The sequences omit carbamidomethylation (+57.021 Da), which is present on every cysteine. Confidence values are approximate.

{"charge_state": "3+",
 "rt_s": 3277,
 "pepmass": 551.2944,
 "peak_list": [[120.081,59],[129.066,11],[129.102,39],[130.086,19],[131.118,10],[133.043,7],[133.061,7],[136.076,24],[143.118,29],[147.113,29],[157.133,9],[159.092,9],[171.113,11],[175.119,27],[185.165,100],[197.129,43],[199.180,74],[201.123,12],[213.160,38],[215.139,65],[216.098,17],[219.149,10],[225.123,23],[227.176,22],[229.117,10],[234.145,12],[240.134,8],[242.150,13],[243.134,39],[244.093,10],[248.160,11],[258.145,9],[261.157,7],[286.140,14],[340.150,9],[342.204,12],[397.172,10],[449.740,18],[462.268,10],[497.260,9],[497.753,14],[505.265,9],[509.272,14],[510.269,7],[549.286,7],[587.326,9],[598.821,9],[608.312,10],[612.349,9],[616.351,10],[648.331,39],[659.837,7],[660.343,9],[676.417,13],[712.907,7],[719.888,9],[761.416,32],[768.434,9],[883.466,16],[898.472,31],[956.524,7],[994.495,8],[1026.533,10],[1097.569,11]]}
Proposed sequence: ELDGIIQDGVHNITK
Probability correct: 90%
Mods: none | Molecular formula: C71H118N20O25 | Calculated mass: 1650.8577 Da | Precursor mass error: +2.2 ppm | Matched intensity: 27% | Backbone bonds with an ion: 6 of 14 | From protein: ATP-dependent RNA helicase SUPV3L1, mitochondrial (SUPV3L1, Q8IYB8) | Protein's organism: Homo sapiens | Order taken from the database: E1-L2, D3-Q7, G9-V10, H11-I13
Assigned peaks:
129.102 → y(1)-H2O
130.086 → y(1)-NH3
147.113 → y(1)
215.139 → a(2)
225.123 → b(2)-H2O
243.134 → b(2)
248.160 → y(2)
286.140 → int LDG
340.150 → b(3)-H2O
397.172 → b(4)-H2O
497.260 → y(9)-H2O++
497.753 → y(9)-NH3++
612.349 → y(5)
768.434 → y(7)
883.466 → y(8)
994.495 → y(9)-NH3
Probably co-isolated: LVLEVAQHLGESTVR, charge 3, m/z 550.98; its peaks: y(1) 175.119, b(2) 213.160, y(4) 462.268, y(6) 648.331, y(7) 761.416, y(8) 898.472, y(9) 1026.533, y(10) 1097.569

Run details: Species: Homo sapiens. Recorded for this sample: strain: SW1710; material: cultured cells; genotype: empty vector control; health: urothelial carcinoma; medium: DMEM GlutaMAX with 10% fetal calf serum. Enzyme used for proteolysis: trypsin. MS2 spectra: HCD, acquired on Q Exactive.